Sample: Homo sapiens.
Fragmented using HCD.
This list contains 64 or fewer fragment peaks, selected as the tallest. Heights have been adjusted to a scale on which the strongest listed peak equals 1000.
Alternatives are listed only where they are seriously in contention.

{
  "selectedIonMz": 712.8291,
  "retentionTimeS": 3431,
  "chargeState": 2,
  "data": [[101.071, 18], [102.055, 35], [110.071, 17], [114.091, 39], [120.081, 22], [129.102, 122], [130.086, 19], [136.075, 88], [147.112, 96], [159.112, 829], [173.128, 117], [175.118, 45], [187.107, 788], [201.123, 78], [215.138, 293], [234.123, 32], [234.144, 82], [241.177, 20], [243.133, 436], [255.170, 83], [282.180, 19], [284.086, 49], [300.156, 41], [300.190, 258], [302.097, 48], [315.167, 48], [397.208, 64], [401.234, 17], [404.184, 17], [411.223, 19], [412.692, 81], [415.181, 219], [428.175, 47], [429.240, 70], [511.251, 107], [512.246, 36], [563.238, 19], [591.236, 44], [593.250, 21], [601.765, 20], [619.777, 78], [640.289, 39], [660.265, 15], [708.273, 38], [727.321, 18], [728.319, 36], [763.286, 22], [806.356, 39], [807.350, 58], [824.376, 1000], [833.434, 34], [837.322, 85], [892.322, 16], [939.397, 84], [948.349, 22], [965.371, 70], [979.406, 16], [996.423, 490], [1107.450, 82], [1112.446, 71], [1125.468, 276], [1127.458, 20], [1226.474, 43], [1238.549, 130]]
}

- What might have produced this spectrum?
  SVLEGDPSENYSK (prob. 99%)

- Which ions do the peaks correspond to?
  y7	824.38
a2	159.11
b2	187.11
y9	996.42
int LE	243.13
int LE-CO	215.14
y10	1125.47
b3	300.19
int LEGD	415.18
y11	1238.55
y1-H2O	129.10
y4	511.25
y1	147.11
imm Y	136.08
y8	939.40
y10-H2O	1107.45
y2	234.14
y7 2+	412.69
y11 2+	619.78
y3	397.21
y7-NH3	807.35
int EGD-H2O	284.09
int EGD	302.10
int PSEN	428.18
int PSENY	591.24
int LEG	300.16
y5	640.29
y7-H2O	806.36
imm E	102.06
b3-H2O	282.18
b4-H2O	411.22
y10 2+	563.24
y1-NH3	130.09
y6	727.32
y7-NH3 2+	404.18
y9-NH3	979.41

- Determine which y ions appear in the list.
  y1, y2, y3, y4, y5, y6, y7, y8, y9, y10 and y11.

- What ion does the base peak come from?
  m/z 824.376 is assigned as y7, that is, the last 7 residues (PSENYSK), charge 1+.

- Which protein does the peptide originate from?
  DNA mismatch repair protein Msh6 (MSH6, P52701), residues 525 to 537.

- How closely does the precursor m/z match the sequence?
  Compared with the calculated m/z (712.8306), the error amounts to -2.1 ppm.